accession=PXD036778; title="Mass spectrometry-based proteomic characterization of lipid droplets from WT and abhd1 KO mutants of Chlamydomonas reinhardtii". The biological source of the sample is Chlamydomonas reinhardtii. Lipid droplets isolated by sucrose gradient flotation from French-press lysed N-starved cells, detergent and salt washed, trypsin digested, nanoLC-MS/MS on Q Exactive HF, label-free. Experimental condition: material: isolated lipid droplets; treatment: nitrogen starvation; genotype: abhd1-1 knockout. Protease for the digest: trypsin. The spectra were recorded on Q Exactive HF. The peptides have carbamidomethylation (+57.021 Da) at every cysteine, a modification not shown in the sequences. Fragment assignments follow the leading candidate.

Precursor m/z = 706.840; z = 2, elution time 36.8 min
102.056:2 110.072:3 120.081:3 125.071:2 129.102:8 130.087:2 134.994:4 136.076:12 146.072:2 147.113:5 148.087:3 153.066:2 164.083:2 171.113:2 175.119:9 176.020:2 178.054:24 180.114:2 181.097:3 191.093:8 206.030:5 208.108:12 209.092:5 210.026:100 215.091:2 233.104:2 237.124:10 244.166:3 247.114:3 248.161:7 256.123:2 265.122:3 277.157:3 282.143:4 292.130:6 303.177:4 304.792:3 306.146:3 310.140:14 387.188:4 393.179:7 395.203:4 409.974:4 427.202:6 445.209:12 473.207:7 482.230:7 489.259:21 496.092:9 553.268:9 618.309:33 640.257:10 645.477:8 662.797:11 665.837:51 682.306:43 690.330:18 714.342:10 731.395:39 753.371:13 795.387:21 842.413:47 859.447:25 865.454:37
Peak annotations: 147.11 y1, 248.16 y2, 395.20 y3, 482.23 y4, 553.27 y5, 682.31 y6, 795.39 y7, 129.10 y1-H2O, 130.09 y1-NH3, 618.31 y6-CH4SO, 731.40 y7-CH4SO, 208.11 b2-H2O, 209.09 b2-NH3, 310.14 b3-NH3, 473.21 b4-NH3, 714.34 b6-NH3, 842.41 b7-H2O, 393.18 internal TYQ, 102.06 imm E, 136.08 imm Y
Candidate sequences:
  QPTYQIEASM(ox)TK | 99%
Modified residues: oxidation on M10
Cleavages seen: 7 of 11
Protein: NADH dehydrogenase [ubiquinone] 1 alpha subcomplex subunit 12 (CHLRE_11g467767v5, Q6UP31)
Location: 111-122